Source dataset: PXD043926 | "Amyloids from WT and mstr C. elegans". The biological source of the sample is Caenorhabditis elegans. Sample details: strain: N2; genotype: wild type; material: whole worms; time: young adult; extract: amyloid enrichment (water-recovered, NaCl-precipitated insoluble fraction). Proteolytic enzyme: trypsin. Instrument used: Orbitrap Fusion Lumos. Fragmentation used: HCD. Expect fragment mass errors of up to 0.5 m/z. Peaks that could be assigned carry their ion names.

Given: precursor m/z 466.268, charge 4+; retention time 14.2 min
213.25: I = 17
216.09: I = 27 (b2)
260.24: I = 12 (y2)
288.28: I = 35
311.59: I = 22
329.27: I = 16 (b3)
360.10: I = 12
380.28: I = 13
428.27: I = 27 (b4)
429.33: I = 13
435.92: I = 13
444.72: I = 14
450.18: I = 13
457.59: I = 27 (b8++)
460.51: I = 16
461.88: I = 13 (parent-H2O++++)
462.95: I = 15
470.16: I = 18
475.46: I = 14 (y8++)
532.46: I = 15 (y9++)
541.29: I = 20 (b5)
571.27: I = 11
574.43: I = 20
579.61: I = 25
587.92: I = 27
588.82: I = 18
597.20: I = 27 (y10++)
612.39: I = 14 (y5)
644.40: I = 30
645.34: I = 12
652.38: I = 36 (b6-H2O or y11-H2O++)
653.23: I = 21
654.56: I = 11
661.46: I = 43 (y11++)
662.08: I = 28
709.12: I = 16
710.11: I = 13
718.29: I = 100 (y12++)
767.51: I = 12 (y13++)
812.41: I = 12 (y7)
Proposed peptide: SKLVLEENHSIKSHIK
Confidence: secure, 99%
PTMs: none
Molecular formula: C82H140N24O25
Calculated monoisotopic mass: 1861.0421 Da
Intensity explained: 49%
Bond coverage: 10 of 15
Source protein: Vitellogenin-2 (vit-2, P05690)
Location: 275-290